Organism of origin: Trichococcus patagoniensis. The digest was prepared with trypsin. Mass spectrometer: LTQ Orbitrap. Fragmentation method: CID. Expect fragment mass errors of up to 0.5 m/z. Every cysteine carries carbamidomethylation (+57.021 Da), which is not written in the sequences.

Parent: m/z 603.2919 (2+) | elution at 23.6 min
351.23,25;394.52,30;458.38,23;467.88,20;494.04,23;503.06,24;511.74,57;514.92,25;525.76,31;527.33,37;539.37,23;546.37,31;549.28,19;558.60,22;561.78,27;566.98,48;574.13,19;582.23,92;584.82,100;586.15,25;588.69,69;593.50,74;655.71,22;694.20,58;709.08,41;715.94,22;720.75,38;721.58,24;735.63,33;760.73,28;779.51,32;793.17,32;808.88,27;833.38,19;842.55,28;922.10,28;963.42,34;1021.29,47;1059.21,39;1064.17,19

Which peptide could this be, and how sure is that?
ALVEVDGDMEK
Match probability: 0.98
Could also be: none close

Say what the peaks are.
694.20 -> y(6) | 793.17 -> y(7) +V | 922.10 -> y(8) +E | 1021.29 -> y(9) +V | 1059.21 -> b(10) | 494.04 -> b(5)-H2O